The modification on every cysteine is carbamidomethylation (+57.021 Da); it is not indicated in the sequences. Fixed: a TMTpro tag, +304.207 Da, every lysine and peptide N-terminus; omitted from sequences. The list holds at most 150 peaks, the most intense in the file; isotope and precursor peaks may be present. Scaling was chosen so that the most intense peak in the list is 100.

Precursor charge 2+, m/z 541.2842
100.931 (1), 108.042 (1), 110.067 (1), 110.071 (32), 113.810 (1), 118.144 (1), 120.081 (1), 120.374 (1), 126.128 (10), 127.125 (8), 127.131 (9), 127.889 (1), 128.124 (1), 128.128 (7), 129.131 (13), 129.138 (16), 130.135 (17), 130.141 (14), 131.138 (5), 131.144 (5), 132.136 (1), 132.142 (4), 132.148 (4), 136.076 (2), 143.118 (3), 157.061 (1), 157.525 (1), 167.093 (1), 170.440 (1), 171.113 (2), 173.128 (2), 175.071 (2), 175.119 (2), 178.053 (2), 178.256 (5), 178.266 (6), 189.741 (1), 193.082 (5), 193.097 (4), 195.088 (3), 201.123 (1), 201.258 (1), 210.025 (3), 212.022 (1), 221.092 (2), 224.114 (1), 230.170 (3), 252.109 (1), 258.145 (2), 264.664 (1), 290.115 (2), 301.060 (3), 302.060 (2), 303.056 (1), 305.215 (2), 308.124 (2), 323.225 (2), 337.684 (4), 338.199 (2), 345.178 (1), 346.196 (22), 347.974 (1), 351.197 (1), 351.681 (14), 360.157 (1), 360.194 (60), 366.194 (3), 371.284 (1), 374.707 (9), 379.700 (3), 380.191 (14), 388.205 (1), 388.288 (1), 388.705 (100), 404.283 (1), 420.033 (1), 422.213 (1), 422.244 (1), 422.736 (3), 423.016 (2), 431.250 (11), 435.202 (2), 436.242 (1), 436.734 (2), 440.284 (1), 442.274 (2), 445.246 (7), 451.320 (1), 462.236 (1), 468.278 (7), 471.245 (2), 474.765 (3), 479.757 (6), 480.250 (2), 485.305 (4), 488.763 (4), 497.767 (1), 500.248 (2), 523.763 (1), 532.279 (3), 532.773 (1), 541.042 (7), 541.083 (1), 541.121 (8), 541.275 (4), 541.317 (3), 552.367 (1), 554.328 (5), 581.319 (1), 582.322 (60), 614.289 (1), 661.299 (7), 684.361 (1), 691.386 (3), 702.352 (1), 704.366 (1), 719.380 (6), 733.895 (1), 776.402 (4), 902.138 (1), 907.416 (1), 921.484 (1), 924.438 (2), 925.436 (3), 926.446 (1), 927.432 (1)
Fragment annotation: imm. H (110.071) | reporter (126.128) | reporter (127.125) | reporter (127.131) | reporter (128.124) | reporter (128.128) | reporter (129.131) | reporter (129.138) | reporter (130.135) | reporter (130.141) | reporter (131.138) | reporter (131.144) | reporter (132.136) | reporter (132.142) | reporter (132.148) | imm. Y (136.076) | int GL-CO (143.118) | int HG-CO (167.093) | int GL (171.113) | int LS-CO (173.128) | y(2)-H2O (175.071) | y(2) (193.082) | int HG (195.088) | int LS (201.123) | int NH-CO (224.114) | int NH (252.109) | int GLS (258.145) | whole tag (305.215) | y(4)-H2O (345.178) | b(4)-H2O(2+) (379.700) | b(4)-NH3(2+) (380.191) | b(4)(2+) (388.705) | int NHGL (422.213) | b(5)-H2O(2+) (436.242) | b(5)-NH3(2+) (436.734) | a(1) (440.284) | b(5)(2+) (445.246) | b(1) (468.278) | b(6)-H2O(2+) (479.757) | b(6)-NH3(2+) (480.250) | b(6)(2+) (488.763) | y(5) (500.248) | precursor-H2O(2+) (532.279) | precursor-NH3(2+) (532.773) | a(2) (554.328) | b(2) (582.322) | y(6) (614.289) | a(3) (691.386) | b(3)-NH3 (702.352) | b(3) (719.380) | b(4) (776.402)
Ranked matches:
1) YNHGLSS (0.95)
Mods: only the fixed ones | Theoretical neutral mass: 1080.5525 Da | Mass error: +1.3 ppm | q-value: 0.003 | Organism: Mus musculus | Measured neutral mass: 1080.554 Da | Termini: one end was not made by the enzyme

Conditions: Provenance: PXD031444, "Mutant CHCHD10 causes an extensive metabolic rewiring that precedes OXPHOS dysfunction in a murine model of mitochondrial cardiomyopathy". organism=Mus musculus. Sample conditions: material: heart. Protease for the digest: trypsin. Instrument: Orbitrap Fusion Lumos; fragmentation: HCD.